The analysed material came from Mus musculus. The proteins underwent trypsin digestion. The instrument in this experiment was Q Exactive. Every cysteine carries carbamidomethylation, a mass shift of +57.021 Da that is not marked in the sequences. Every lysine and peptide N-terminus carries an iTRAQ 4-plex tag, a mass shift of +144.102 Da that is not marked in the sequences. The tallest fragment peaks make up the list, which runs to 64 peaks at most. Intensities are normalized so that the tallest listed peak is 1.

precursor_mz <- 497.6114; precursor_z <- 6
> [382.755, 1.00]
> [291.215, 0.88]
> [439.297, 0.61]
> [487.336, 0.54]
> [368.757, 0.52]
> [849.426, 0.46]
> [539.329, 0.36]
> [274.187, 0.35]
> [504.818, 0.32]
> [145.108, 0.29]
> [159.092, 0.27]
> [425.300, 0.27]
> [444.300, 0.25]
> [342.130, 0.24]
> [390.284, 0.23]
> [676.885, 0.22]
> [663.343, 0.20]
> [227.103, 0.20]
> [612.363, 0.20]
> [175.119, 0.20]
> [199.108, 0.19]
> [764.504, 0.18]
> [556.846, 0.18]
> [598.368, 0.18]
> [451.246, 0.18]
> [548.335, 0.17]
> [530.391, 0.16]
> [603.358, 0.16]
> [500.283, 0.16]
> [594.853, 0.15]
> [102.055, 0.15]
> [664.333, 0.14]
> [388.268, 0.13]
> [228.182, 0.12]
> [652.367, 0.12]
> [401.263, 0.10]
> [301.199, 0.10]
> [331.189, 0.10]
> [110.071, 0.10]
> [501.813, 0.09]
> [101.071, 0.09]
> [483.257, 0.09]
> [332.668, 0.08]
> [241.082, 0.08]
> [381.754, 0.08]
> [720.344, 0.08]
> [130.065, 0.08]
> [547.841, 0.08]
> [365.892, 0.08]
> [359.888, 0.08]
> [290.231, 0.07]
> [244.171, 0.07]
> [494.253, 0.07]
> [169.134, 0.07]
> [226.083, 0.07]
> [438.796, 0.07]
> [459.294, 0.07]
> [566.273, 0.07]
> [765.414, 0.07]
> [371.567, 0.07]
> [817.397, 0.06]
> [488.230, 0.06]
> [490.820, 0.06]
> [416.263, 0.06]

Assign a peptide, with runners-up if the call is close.
IKPHLMSQEVPEDWDKQPVK, confident, 99%

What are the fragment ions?
- 291.215: y1
- 390.284: y2
- 487.336: y3
- 244.171: y3^2+
- 444.300: y5^2+
- 501.813: y6^2+
- 594.853: y7^2+
- 652.367: y8^2+
- 765.414: y10^2+
- 530.391: b2
- 764.504: b4
- 382.755: b4^2+
- 439.297: b5^2+
- 504.818: b6^2+
- 548.335: b7^2+
- 365.892: b7^3+
- 612.363: b8^2+
- 676.885: b9^2+
- 274.187: y1-NH3
- 598.368: y4-NH3
- 539.329: b7-H2O^2+
- 603.358: b8-H2O^2+
- 199.108: int PE-CO
- 227.103: int PE
- 342.130: int PED
- 401.263: int KQ
- 566.273: int PHLMS
- 101.071: imm Q
- 102.055: imm E
- 110.071: imm H
- 159.092: imm W
- 145.108: tag ion

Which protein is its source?
Protein disulfide-isomerase (P4hb, P09103), residues 353 to 372.

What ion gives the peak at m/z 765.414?
m/z 765.414 is identified as y10^2+, representing the last 10 residues (PEDWDKQPVK), charge 2+.